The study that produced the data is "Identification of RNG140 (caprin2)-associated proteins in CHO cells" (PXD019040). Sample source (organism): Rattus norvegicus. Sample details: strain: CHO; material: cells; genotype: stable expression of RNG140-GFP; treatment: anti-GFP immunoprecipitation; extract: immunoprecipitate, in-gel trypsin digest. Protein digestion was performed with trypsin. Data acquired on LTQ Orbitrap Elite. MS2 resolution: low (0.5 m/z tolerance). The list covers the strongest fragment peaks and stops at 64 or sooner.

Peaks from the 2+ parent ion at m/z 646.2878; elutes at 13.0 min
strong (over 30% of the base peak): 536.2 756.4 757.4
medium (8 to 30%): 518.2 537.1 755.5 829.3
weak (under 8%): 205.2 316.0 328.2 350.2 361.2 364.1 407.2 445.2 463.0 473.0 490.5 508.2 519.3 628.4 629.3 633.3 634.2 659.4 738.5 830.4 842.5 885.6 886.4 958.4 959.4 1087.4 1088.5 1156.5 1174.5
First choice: ADGYEPPVQ[+0.9840]ESV
Conf.: very strong, 98%
Mods: deamidation on Q9
Formula: C56H82N12O23
Calculated mass: 1290.5616 Da
Mass error: -0.4 ppm
Explained intensity: 90%
Measured neutral mass: 1290.561 Da
Matched peaks:
y7+: 756.4
b5+: 536.2
y7+ isotope: 757.4
b5+ isotope: 537.1
b8+: 829.3
b5-H2O+: 518.2
b8+ isotope: 830.4
y8+: 885.6
y10-NH3+: 1088.5
b9+: 958.4
y6+: 659.4
a5+: 508.2
b4+: 407.2
b9+ isotope: 959.4
b6+: 633.3
b5-H2O+ isotope: 519.3
y4-H2O+: 445.2
y7-H2O+: 738.5
b11+: 1174.5
b11-H2O+: 1156.5
b6+ isotope: 634.2
y8+ isotope: 886.4
y2+: 205.2